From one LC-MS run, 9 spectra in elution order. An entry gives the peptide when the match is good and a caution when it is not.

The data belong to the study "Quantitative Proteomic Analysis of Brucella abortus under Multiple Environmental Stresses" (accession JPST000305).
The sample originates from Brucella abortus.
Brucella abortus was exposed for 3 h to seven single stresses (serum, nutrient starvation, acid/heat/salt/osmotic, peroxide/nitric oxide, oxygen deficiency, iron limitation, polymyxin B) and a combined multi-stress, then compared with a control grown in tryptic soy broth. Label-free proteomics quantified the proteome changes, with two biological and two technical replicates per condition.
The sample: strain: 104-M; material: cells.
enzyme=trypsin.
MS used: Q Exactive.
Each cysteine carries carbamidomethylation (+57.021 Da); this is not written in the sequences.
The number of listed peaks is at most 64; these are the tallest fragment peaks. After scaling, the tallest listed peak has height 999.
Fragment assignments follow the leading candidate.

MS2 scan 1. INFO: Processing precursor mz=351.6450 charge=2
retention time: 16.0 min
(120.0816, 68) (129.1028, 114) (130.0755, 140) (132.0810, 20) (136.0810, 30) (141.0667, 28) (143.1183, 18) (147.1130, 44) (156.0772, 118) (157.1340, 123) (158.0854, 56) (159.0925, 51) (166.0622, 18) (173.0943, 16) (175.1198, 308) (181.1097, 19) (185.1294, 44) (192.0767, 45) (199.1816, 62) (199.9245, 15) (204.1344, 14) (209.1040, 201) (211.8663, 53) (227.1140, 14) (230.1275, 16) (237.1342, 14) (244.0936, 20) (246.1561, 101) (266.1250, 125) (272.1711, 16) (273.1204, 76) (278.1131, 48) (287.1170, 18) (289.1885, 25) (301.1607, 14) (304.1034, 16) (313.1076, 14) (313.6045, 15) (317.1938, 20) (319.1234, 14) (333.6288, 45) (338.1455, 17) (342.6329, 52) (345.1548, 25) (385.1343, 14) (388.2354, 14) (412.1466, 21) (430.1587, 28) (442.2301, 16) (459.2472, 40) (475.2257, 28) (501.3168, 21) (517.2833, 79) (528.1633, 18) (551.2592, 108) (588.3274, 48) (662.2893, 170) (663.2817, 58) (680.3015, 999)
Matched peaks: -
Match: unidentified

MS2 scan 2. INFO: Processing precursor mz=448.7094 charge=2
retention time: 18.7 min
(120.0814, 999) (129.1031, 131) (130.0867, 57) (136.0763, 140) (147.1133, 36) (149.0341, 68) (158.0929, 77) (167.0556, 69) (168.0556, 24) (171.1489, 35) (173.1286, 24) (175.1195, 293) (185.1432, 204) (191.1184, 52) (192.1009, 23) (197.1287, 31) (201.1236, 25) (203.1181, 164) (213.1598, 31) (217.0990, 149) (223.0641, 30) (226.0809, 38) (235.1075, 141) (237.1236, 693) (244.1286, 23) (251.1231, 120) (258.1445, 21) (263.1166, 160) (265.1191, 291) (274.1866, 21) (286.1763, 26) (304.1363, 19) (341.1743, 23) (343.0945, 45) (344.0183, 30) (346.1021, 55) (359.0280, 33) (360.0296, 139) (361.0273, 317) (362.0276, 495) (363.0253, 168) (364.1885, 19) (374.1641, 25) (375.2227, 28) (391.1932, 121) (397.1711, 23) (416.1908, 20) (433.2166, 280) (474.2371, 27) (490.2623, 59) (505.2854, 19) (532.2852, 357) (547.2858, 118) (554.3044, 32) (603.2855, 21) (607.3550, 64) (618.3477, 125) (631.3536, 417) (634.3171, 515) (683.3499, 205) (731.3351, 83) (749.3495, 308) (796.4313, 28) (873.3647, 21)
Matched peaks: 175.1195 y1; 391.1932 y3; 490.2623 y4; 547.2858 y5; 634.3171 y6; 749.3495 y7; 158.0929 y1-NH3; 374.1641 y3-NH3; 237.1236 y4-NH3++; 731.3351 y7-H2O; 235.1075 a2; 244.1286 internal SGV; 120.0814 imm F
Match: FDSGVSER 98%
Protein's organism: Brucella abortus

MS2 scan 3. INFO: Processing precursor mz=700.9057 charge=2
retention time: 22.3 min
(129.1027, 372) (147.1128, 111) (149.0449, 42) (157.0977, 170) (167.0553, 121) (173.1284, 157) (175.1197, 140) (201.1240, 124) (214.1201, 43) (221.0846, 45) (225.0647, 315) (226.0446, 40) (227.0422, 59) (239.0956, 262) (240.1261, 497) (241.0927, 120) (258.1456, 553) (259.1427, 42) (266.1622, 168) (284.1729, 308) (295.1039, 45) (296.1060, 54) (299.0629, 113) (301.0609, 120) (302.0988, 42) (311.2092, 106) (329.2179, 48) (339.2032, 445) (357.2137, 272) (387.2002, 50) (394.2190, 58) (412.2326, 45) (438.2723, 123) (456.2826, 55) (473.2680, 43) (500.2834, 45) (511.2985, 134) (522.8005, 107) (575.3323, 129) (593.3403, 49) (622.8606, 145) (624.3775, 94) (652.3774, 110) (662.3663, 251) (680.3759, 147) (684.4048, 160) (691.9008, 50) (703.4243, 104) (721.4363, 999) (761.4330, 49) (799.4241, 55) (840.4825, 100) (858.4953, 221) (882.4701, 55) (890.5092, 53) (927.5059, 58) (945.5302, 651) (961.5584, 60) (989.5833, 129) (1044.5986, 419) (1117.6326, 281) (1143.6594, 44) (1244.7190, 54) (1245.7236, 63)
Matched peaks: -
Match: unidentified

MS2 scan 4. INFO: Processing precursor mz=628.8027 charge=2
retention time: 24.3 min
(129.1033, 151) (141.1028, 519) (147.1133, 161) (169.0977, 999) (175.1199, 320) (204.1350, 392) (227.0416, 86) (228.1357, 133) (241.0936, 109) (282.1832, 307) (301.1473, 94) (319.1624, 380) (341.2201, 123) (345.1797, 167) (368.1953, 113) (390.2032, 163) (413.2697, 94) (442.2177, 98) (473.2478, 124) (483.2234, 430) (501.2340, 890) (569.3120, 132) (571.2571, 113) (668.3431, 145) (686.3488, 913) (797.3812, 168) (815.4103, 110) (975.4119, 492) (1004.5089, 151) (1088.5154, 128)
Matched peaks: -
Match: no peptide assigned

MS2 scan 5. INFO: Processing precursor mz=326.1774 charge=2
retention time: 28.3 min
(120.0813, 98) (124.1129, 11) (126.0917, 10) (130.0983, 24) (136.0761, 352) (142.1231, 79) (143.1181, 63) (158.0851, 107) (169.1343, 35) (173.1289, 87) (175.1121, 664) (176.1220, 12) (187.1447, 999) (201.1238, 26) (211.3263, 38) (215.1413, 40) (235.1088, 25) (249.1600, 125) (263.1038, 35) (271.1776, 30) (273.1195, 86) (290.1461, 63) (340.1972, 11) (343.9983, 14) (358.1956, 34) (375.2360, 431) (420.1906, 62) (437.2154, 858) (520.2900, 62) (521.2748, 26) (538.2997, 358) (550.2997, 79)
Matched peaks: -
Match: no reliable match

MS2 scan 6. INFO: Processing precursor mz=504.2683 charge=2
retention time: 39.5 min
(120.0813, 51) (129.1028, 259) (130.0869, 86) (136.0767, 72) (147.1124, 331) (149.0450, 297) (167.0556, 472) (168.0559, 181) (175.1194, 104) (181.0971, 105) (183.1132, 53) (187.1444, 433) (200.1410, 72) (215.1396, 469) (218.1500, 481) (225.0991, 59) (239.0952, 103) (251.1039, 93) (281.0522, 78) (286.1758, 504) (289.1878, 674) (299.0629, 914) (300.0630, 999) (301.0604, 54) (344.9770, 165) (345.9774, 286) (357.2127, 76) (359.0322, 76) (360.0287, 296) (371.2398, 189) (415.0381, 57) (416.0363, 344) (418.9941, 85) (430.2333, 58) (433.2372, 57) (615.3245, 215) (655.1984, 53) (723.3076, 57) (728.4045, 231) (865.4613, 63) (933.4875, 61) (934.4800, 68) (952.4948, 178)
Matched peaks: -
Match: no peptide assigned

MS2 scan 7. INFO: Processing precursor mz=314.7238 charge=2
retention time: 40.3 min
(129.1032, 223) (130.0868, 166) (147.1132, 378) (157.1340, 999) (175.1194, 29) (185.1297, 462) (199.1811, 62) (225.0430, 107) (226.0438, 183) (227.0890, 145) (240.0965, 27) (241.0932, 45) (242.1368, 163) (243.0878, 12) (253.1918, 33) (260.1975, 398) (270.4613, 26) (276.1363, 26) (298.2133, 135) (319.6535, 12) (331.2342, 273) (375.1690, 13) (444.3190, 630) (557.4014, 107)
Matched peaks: -
Match: unknown

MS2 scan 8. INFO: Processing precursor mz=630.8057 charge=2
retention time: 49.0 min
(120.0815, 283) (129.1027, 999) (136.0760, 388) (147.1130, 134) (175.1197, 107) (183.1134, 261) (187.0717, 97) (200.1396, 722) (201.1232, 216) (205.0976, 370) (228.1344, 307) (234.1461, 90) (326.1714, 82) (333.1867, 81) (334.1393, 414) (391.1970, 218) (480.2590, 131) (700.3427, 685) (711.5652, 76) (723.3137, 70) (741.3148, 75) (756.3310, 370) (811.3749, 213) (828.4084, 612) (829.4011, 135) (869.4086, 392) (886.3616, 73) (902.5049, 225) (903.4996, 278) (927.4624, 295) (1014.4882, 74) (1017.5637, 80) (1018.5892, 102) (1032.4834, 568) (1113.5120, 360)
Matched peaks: -
Match: unknown

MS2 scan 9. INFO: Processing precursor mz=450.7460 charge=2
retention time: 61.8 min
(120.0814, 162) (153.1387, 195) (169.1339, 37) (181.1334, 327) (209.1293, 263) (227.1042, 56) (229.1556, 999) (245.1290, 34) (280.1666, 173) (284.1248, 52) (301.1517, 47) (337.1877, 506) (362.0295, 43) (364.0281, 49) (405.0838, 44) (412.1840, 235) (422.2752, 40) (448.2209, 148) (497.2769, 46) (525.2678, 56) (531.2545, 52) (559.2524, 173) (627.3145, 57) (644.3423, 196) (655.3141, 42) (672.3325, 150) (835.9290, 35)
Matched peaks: -
Match: no peptide assigned